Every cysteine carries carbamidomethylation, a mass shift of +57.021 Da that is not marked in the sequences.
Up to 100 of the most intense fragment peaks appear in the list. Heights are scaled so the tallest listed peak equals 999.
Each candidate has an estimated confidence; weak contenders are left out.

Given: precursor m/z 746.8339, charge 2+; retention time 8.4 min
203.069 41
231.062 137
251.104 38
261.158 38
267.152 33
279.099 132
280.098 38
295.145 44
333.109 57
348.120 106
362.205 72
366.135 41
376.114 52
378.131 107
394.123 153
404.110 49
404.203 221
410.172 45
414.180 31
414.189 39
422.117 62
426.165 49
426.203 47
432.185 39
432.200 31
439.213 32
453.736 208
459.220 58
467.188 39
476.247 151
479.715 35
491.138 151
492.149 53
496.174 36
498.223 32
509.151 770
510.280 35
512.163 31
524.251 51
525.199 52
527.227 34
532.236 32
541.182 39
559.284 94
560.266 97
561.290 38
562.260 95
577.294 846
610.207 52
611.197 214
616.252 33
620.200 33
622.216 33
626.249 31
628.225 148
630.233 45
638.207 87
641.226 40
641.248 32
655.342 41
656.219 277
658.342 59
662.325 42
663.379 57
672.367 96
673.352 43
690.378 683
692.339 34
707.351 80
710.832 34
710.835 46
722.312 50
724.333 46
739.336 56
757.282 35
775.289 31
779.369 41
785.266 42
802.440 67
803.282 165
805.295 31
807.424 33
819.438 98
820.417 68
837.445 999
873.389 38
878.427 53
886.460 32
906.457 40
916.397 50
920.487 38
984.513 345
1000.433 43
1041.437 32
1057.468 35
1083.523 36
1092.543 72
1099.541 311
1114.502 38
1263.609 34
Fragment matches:
| m/z | ion |
|---|---|
| 261.158 | y2 +NK |
| 362.205 | y3 +T |
| 476.247 | y4 +N |
| 577.294 | y5 +T |
| 690.378 | y6 +I |
| 837.445 | y7 +F |
| 984.513 | y8 +F |
| 1099.541 | y9 +D |
| 231.062 | b2 +DD |
| 394.123 | b3 +Y |
| 509.151 | b4 +D |
| 656.219 | b5 +F |
| 803.282 | b6 +F |
| 459.220 | y4-17 |
| 559.284 | y5-18 |
| 560.266 | y5-17 |
| 672.367 | y6-18 |
| 673.352 | y6-17 |
| 819.438 | y7-18 |
| 820.417 | y7-17 |
| 376.114 | b3-18 |
| 491.138 | b4-18 |
| 638.207 | b5-18 |
| 203.069 | a2 |
| 628.225 | a5 |
| 775.289 | a6 |
| 251.104 | int. DY-28 |
| 279.099 | int. DY |
| 295.145 | int. FF |
| 410.172 | int. DFF |
| 426.165 | int. YDF |
Rank 1: DDYDFFITNTNK [0.99]
Mods: none | Elemental formula: C67H93N15O24 | Theoretical neutral mass: 1491.6518 Da | Share of listed intensity explained: 64% | Protein: Lipoprotein (Cthe_1555, A3DFQ2) | Neutral mass: 1491.653 Da | Residues the ladder does not order: N11-K12

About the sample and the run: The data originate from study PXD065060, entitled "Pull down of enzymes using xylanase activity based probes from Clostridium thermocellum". In terms of species, the sample is from Acetivibrio thermocellus DSM 2360. Experimental condition: strain: DSM 2360; material: secretome; medium: MTC medium with cellobiose. Digestion protease: trypsin. The peptides were measured on timsTOF HT.